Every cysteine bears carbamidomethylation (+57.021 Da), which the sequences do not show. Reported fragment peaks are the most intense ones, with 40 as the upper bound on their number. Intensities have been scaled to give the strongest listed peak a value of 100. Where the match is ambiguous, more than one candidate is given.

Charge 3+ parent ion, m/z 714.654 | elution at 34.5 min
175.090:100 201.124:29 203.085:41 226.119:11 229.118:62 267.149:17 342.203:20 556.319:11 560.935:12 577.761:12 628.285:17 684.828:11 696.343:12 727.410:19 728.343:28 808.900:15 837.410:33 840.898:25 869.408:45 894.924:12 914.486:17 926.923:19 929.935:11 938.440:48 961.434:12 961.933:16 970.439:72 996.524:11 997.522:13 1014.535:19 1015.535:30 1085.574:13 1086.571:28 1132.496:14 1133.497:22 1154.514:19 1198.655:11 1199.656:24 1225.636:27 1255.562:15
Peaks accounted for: {"1154.514": "y9", "577.761": "y9 2+", "1255.562": "y10", "628.285": "y10 2+", "684.828": "y11 2+", "728.343": "y12 2+", "840.898": "y14 2+", "869.408": "y15 2+", "926.923": "y16 2+", "970.439": "y17 2+", "203.085": "b2", "696.343": "y12-CH4SO 2+", "808.900": "y14-CH4SO 2+", "837.410": "y15-CH4SO 2+", "894.924": "y16-CH4SO 2+", "938.440": "y17-CH4SO 2+", "961.434": "y17-H2O 2+", "961.933": "y17-NH3 2+", "175.090": "a2", "201.124": "int(SL)", "226.119": "int(PQ)"}
Best hit: AMSDGPQSLTPDRFDETM[+15.9949]K [probable]
Modifications: oxidation on M18
Explained intensity: 61%
Backbone bonds with an ion: 8 of 18
Taxon: Synechocystis sp.
Neutral mass: 2140.940 Da
Order taken from the database: A1-M2, P6-Q7, P11-K19
Probable co-eluting peptide: VELATGRPGTNAGLA [z=2] - b2 229.118, b3 342.203, b7 727.410, y11 1014.535, y12 1085.574, y13 1198.655

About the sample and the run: The analysed material came from Synechocystis sp. PCC 6803 substr. GT-I. Sample details: strain: PCC 6803 substrain GT-I; material: cells; medium: BG-11; setting: turbidostat photobioreactor, artificial day-night light regime, 7% CO2. Peptides were generated by digestion with trypsin. MS instrument: Q Exactive HF | fragmentation: HCD.